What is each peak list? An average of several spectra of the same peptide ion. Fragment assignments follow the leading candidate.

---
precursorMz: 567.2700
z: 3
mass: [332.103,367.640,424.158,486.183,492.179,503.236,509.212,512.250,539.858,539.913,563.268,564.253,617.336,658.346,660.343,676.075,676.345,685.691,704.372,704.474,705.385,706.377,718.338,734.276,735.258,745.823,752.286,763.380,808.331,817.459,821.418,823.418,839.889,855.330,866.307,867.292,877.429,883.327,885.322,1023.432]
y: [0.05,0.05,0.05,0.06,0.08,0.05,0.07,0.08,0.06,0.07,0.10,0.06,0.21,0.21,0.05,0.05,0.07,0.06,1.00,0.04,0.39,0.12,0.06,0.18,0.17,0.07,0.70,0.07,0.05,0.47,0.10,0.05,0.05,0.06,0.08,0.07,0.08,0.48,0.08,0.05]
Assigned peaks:
mz,ion
617.336,y(5)
704.372,y(6)
817.459,y(7)
509.212,b(4)
752.286,b(7)
883.327,b(8)
492.179,b(4)-NH3
734.276,b(7)-H2O
735.258,b(7)-NH3
367.640,b(7)-H2O^2
866.307,b(8)-NH3
855.330,a(8)
332.103,SED internal
705.385,y(6) isotope
706.377,y(6) 2nd isotope
Top hit: QHQDADGMLSEDLLK
Estimated confidence: 0.90
Alternative assignments: none in contention
Explained intensity: 71% | Cleavages seen: 5 of 14 | Order taken from the database: Q1-D4, A5-G7, E11-K15

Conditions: Organism of origin: Zea mays. Frag. method: CID.